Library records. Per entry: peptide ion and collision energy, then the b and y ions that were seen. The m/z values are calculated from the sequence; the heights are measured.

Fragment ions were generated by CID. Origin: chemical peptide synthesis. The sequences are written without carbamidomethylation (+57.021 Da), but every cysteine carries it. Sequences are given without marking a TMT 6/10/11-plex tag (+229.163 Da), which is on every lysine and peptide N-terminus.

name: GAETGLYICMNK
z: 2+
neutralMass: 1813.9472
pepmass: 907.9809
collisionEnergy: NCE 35
peak_mz: [287.192, 358.229, 376.276, 487.271, 490.319, 588.319, 621.359, 645.341, 729.370, 758.425, 764.889, 781.390, 921.488, 1034.572, 1057.537, 1170.621, 1194.603, 1227.643, 1325.643, 1328.690, 1439.686, 1457.733, 1528.770]
h: [90, 180, 300, 519, 240, 270, 330, 529, 30, 819, 130, 999, 729, 559, 839, 170, 230, 440, 140, 480, 240, 280, 70]
assignment: ["b1", "b2", "y1", "b3", "y2", "b4", "y3", "b5", "y10^2+", "b6", "y11^2+", "y4", "b7", "b8", "y6", "y7", "b9", "y8", "b10", "y9", "b11", "y10", "y11"]

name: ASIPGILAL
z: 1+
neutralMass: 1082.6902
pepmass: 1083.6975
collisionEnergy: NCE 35
peak_mz: [388.239, 501.323, 583.381, 598.376, 655.398, 696.465, 768.482, 783.497, 881.566, 952.603]
h: [290, 999, 529, 30, 210, 40, 829, 10, 949, 959]
assignment: ["b2", "b3", "y6", "b4", "b5", "y7", "b6", "y8", "b7", "b8"]

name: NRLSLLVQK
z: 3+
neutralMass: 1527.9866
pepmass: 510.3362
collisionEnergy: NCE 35
peak_mz: [188.642, 250.661, 252.671, 302.205, 307.203, 344.213, 350.719, 358.747, 376.276, 407.261, 458.805, 463.803, 500.314, 513.337, 577.366, 593.398, 603.403, 613.398, 700.430, 716.487, 813.514, 829.571, 916.603, 926.598, 1025.667, 1029.687, 1153.725]
h: [10, 70, 30, 40, 10, 10, 140, 70, 490, 280, 10, 999, 220, 40, 380, 40, 569, 10, 60, 170, 110, 30, 20, 140, 80, 30, 20]
assignment: ["y1^2+", "b2^2+", "y2^2+", "y3^2+", "b3^2+", "b1", "b4^2+", "y4^2+", "y1", "b5^2+", "y6^2+", "b6^2+", "b2", "b7^2+", "b8^2+", "y8^2+", "y3", "b3", "b4", "y4", "b5", "y5", "y6", "b6", "b7", "y7", "b8"]

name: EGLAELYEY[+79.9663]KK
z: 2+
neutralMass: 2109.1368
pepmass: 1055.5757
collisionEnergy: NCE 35
peak_mz: [359.213, 376.276, 416.234, 529.318, 600.355, 691.380, 729.398, 733.534, 755.902, 791.420, 842.482, 847.962, 867.941, 876.473, 976.563, 1005.545, 1105.606, 1134.588, 1268.669, 1377.618, 1381.753, 1510.796, 1581.833, 1694.917, 1734.876, 1751.938]
h: [60, 170, 160, 140, 210, 30, 400, 250, 40, 80, 370, 40, 160, 270, 430, 999, 90, 350, 320, 70, 210, 70, 120, 20, 210, 130]
assignment: ["b1", "y1", "b2", "b3", "b4", "y6^2+", "b5", "y2", "y7^2+", "y8^2+", "b6", "y9^2+", "b10^2+", "y10^2+", "y3", "b7", "y4", "b8", "y5", "b9", "y6", "y7", "y8", "y9", "b10", "y10"]

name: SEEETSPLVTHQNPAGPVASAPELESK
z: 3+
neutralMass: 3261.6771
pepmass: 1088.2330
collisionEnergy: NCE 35
peak_mz: [376.276, 446.245, 463.308, 501.787, 575.287, 592.350, 678.882, 704.330, 705.434, 707.393, 720.364, 784.394, 791.438, 805.378, 834.477, 841.415, 848.459, 889.942, 892.410, 912.489, 925.460, 931.530, 953.971, 981.018, 989.462, 1002.567, 1031.542, 1052.031, 1089.599, 1102.547, 1131.066, 1137.618, 1160.636, 1166.585, 1186.145, 1201.615, 1229.661, 1259.704, 1279.632, 1280.184, 1302.663, 1336.174, 1344.706, 1356.757, 1400.696, 1409.227, 1413.779, 1439.722, 1444.212, 1473.748, 1484.816, 1567.780, 1581.869, 1681.823, 1695.911, 1823.970, 1849.913, 1906.934]
h: [30, 40, 140, 20, 90, 70, 30, 110, 130, 20, 120, 629, 160, 130, 10, 809, 40, 150, 250, 40, 569, 999, 689, 230, 10, 300, 230, 400, 20, 170, 150, 10, 320, 350, 120, 450, 40, 90, 140, 90, 200, 50, 30, 529, 140, 30, 490, 120, 50, 20, 90, 100, 819, 210, 180, 30, 10, 10]
assignment: ["y1", "b2", "y2", "y7^2+", "b3", "y3", "y11^2+", "b4", "y4", "y12^2+", "b11^2+", "b12^2+", "y14^2+", "b5", "y5", "b13^2+", "y15^2+", "b14^2+", "b6", "y16^2+", "b15^2+", "y6", "b16^2+", "y17^2+", "b7", "y7", "y18^2+", "b18^2+", "y8", "b8", "b20^2+", "y20^2+", "y9", "b21^2+", "y21^2+", "b9", "y22^2+", "y10", "b23^2+", "y23^2+", "b10", "b24^2+", "y24^2+", "y11", "b25^2+", "y25^2+", "y12", "b11", "b26^2+", "y26^2+", "y13", "b12", "y14", "b13", "y15", "y16", "b15", "b16"]

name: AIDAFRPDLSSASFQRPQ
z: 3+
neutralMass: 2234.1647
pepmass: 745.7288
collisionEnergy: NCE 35
peak_mz: [244.129, 301.207, 414.291, 452.266, 528.289, 529.318, 558.306, 600.355, 614.848, 658.364, 666.831, 675.357, 701.880, 737.399, 747.424, 762.389, 780.915, 818.416, 833.426, 853.934, 903.525, 911.448, 918.478, 920.458, 967.990, 996.529, 1007.490, 1045.055, 1120.575, 1315.721, 1332.654]
h: [30, 50, 40, 130, 40, 529, 589, 90, 50, 60, 10, 40, 30, 10, 20, 50, 90, 10, 50, 999, 40, 90, 80, 90, 100, 30, 90, 20, 390, 10, 100]
assignment: ["y2", "b1", "b2", "b6^2+", "y4", "b3", "b8^2+", "b4", "b9^2+", "b10^2+", "y12^2+", "y5", "b11^2+", "b12^2+", "b5", "y6", "b13^2+", "y14^2+", "y7", "y15^2+", "b6", "y16^2+", "b15^2+", "y8", "y17^2+", "b16^2+", "y9", "b17^2+", "y10", "b10", "y12"]

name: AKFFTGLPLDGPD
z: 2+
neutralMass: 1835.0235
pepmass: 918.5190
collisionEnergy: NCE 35
peak_mz: [555.839, 612.381, 613.283, 658.465, 660.908, 717.450, 726.367, 774.963, 783.388, 803.474, 805.534, 852.000, 952.602, 1053.650, 1110.671, 1178.573, 1223.755, 1433.892]
h: [50, 170, 160, 10, 20, 90, 20, 999, 10, 140, 20, 120, 20, 20, 30, 10, 240, 10]
assignment: ["b6^2+", "b7^2+", "y6", "b2", "b8^2+", "b9^2+", "y7", "b10^2+", "y8", "b11^2+", "b3", "b12^2+", "b4", "b5", "b6", "y11", "b7", "b9"]

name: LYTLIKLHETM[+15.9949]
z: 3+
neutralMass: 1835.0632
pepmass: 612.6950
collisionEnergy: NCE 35
peak_mz: [267.101, 343.254, 502.276, 533.202, 558.818, 595.899, 646.286, 652.441, 720.449, 785.492, 833.533, 836.016]
h: [95, 24, 24, 119, 71, 833, 71, 999, 476, 357, 48, 48]
assignment: ["y2", "b1", "y6^2+", "y4", "y7^2+", "b6^2+", "y5", "b7^2+", "b4", "b9^2+", "b5", "b10^2+"]

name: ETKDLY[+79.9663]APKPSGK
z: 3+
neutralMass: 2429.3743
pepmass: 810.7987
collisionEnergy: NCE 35
peak_mz: [359.213, 376.276, 409.263, 433.297, 460.260, 466.776, 487.824, 520.329, 523.318, 536.350, 571.869, 617.382, 644.833, 680.352, 693.383, 728.878, 749.925, 817.518, 907.507, 932.545, 974.640, 986.068, 999.549, 1028.060, 1036.592, 1045.629, 1071.693, 1142.730, 1288.659, 1359.696, 1385.759, 1456.749, 1498.844]
h: [60, 140, 10, 60, 30, 150, 20, 30, 30, 280, 150, 909, 90, 130, 70, 60, 519, 40, 999, 360, 20, 30, 20, 30, 60, 40, 110, 50, 40, 60, 10, 10, 20]
assignment: ["b1", "y1", "b3^2+", "y2", "b2", "b4^2+", "y5^2+", "y3", "b5^2+", "y6^2+", "y7^2+", "y4", "b6^2+", "b7^2+", "y8^2+", "b8^2+", "y9^2+", "b3", "b9^2+", "b4", "y5", "y11^2+", "b11^2+", "b12^2+", "y12^2+", "b5", "y6", "y7", "b6", "b7", "y8", "b8", "y9"]

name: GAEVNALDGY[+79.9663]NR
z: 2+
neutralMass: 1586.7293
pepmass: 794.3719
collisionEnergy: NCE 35
peak_mz: [287.192, 358.229, 487.271, 586.340, 589.213, 700.383, 704.240, 771.420, 817.324, 884.504, 888.361, 999.531, 1002.404, 1056.552, 1101.472, 1230.515, 1299.582, 1301.552, 1413.625]
h: [20, 50, 200, 110, 879, 110, 80, 200, 50, 150, 70, 999, 90, 20, 90, 20, 30, 40, 50]
assignment: ["b1", "b2", "b3", "b4", "y4", "b5", "y5", "b6", "y6", "b7", "y7", "b8", "y8", "b9", "y9", "y10", "b10", "y11", "b11"]